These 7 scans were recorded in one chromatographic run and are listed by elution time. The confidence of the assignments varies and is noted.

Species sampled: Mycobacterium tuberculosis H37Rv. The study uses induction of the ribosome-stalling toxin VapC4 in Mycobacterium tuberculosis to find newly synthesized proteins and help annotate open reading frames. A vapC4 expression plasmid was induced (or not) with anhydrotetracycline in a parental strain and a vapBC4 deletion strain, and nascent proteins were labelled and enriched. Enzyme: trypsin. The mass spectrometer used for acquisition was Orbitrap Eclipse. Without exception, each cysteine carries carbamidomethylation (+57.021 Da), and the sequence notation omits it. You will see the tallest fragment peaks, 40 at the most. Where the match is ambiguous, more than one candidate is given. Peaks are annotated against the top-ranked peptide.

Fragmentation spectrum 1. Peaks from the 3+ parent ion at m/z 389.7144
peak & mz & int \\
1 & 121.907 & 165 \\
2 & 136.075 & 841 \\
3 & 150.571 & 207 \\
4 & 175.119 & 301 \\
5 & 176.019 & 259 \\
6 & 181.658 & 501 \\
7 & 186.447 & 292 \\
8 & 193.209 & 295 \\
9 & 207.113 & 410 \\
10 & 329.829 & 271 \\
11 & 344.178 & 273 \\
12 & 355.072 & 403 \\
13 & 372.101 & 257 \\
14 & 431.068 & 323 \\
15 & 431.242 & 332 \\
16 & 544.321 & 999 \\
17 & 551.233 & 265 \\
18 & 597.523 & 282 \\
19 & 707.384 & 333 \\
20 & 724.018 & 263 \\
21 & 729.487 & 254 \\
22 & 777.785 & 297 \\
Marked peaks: no assignments
Peptide candidates: unidentified

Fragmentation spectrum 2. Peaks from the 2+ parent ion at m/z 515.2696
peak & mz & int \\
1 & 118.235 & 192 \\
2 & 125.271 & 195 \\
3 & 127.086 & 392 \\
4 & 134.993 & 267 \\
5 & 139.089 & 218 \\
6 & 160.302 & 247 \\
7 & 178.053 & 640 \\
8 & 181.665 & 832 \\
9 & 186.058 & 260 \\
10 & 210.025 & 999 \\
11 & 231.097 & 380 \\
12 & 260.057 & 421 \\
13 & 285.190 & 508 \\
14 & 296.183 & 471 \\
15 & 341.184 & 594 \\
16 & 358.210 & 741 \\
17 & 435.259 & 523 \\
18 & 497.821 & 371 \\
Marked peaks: no assignments
Peptide candidates: no peptide assigned

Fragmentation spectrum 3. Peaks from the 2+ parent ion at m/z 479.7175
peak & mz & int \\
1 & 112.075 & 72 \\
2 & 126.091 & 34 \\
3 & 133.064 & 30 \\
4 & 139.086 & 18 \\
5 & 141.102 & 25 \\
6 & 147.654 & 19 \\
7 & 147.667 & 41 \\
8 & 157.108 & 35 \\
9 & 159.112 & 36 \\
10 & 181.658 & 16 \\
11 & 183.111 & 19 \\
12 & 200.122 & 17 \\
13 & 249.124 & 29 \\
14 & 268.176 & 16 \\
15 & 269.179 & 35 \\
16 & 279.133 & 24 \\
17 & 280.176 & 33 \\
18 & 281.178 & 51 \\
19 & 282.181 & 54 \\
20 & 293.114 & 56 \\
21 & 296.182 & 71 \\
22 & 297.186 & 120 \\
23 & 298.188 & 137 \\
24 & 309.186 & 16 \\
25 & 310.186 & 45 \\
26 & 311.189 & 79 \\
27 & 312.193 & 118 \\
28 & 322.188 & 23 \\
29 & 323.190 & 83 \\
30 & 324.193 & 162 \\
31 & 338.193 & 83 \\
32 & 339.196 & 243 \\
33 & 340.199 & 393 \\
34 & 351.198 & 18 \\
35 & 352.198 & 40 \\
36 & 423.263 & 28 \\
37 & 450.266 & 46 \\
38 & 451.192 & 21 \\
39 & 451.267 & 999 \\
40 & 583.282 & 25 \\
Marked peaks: no assignments
Peptide candidates: no confident match

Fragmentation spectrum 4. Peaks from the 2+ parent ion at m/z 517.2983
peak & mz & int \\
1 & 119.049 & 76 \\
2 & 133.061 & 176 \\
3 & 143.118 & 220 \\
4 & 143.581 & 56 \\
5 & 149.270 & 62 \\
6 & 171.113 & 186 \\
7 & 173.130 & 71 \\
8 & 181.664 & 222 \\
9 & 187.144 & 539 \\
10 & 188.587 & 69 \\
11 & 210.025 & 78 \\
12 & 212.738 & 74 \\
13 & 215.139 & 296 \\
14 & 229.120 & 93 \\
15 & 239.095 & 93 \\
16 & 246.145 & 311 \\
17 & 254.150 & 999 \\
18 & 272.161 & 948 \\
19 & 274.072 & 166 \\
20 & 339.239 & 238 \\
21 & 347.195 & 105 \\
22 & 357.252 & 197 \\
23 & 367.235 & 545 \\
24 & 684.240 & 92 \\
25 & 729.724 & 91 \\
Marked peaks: no assignments
Peptide candidates: none found

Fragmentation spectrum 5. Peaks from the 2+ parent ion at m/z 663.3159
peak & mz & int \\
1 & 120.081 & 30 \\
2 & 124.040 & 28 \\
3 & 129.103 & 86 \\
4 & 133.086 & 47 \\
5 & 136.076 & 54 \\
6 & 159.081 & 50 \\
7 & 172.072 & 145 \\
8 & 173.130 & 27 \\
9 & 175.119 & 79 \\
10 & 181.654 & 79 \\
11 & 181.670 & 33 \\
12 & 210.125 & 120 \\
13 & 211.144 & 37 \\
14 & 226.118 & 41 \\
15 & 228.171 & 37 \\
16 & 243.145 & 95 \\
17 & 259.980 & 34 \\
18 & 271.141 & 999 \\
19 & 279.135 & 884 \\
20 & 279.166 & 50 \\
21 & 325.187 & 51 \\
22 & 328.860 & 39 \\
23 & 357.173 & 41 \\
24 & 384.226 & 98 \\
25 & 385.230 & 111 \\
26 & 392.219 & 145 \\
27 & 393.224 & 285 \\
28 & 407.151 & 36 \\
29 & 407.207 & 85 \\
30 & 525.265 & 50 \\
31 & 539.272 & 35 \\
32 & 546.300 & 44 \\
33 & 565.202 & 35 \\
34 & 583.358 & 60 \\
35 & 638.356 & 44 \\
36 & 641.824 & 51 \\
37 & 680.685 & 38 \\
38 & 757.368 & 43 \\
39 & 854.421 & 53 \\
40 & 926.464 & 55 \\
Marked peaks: no assignments
Peptide candidates: none found

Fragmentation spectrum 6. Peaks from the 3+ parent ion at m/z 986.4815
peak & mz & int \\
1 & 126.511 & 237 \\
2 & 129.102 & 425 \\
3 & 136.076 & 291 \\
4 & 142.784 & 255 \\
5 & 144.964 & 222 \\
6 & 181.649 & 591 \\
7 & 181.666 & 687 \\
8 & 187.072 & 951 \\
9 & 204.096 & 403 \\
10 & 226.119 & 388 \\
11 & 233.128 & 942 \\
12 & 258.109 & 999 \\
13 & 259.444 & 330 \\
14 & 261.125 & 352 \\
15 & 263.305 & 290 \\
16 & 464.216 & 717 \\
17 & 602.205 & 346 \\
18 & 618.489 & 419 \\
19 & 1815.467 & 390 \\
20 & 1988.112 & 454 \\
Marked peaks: no assignments
Peptide candidates: unidentified

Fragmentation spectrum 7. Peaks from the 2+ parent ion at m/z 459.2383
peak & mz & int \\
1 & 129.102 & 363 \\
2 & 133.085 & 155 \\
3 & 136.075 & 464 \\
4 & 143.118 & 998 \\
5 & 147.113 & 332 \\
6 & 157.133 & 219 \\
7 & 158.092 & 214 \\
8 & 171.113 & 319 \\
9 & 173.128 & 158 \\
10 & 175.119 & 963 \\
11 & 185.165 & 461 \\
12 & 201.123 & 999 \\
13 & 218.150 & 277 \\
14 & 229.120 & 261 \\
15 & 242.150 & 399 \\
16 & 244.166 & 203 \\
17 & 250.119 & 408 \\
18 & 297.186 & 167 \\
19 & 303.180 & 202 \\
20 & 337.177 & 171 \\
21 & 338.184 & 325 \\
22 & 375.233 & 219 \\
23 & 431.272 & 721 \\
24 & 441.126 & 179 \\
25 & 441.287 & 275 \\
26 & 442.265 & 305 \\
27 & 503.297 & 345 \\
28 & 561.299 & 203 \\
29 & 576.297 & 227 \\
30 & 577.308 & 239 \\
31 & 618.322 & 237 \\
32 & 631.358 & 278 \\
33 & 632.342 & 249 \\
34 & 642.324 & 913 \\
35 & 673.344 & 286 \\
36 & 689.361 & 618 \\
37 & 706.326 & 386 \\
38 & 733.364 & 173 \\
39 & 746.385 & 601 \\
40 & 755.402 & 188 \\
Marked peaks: 175.119 (y1), 303.180 (y2), 503.297 (y4), 618.322 (y5), 689.361 (y6), 229.120 (b2), 158.092 (y1-NH3), 201.123 (a2)
Peptide candidates:
1) DLADVTQR [fairly confident]
PTMs: none